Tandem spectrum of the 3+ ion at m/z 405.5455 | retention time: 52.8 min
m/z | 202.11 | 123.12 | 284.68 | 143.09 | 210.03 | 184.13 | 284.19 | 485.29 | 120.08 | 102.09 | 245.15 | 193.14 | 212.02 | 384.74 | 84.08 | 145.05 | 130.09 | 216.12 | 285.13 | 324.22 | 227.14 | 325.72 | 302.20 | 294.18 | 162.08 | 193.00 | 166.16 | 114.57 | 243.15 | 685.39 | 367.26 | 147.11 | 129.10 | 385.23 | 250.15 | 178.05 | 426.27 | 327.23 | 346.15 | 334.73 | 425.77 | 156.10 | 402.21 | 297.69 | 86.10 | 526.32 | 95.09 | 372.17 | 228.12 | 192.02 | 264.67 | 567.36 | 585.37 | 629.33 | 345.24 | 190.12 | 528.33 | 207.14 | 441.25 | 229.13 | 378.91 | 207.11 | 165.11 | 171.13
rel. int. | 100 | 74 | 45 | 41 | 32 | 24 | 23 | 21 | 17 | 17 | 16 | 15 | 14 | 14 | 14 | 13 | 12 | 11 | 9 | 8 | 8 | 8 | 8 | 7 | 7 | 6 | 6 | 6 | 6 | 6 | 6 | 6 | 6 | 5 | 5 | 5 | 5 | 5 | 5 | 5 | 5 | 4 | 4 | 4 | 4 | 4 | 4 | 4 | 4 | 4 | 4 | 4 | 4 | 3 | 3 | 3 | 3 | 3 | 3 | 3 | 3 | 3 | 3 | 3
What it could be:
1. FHSLTTSFFK, 0.90
Mods: none
Formula: C59H83N13O15
Mass error: +1.2 ppm
From protein: Rab8D, RAB family GTPase (Rab8D, D7FJP9)
Organism: Ectocarpus siliculosus
Observed mass: 1213.615 Da
Order not shown by the fragments: F1-H2, L4-T5, T6-S7
Peak annotations: [(84.08, "imm. K-17"), (86.10, "imm. L/I"), (120.08, "imm. F"), (129.10, "y1-18"), (130.09, "y1-17"), (147.11, "y1"), (285.13, "b2"), (294.18, "y2"), (372.17, "b3"), (441.25, "y3"), (629.33, "y5")]

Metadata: Sample: Ectocarpus siliculosus. Conditions of this sample: strain: Ec32; material: histones from isolated nuclei; extract: acid-extracted histones, SDS-PAGE gel band, protease digest. Proteolysis was carried out with trypsin. Instrument: Q Exactive HF-X, HCD.